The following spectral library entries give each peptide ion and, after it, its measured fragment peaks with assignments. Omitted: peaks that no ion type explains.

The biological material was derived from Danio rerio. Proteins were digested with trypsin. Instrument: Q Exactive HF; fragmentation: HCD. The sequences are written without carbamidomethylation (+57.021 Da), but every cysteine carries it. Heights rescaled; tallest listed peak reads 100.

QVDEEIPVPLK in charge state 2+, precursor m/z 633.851
147.113/27[y1] 200.139/49[a2] 245.077/24[internal-DE] 260.197/17[y2] 326.136/22[b3-NH3]
357.249/100[y3] 374.118/23[internal-DEE] 553.372/42[y5] 624.845/37[parent-H2O²⁺] 696.316/17[b6-H2O]
892.438/14[b8-H2O] 1039.567/32[y9] 1040.576/32[y9 iso1]
Reliability: 99%

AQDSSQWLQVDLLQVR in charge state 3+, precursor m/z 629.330
159.092/38[immonium W] 175.119/13[y1] 183.077/17[b2-NH3] 200.103/15[b2] 201.123/21[internal-DL-CO]
229.117/9[internal-DL] 242.150/22[internal-LQ] 274.188/10[y2] 402.163/11[b4] 402.244/27[y3]
428.230/12[internal-QWL] 476.777/12[y8-H2O²⁺] 515.331/42[y4] 617.250/21[b6] 743.440/100[y6]
803.330/31[b7] 842.509/77[y7] 953.550/14[y8-NH3] 970.568/67[y8] 1083.649/13[y9]
Reliability: 99%

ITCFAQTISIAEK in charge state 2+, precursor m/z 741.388
147.113/36[y1] 187.144/34[a2] 215.139/41[b2] 357.161/36[b3-H2O] 547.314/64[y5]
634.313/49[y11²⁺] 676.319/48[y12-NH3²⁺] 761.432/40[y7] 889.487/100[y8] 960.524/65[y9]
1107.594/43[y10]
Reliability: 99%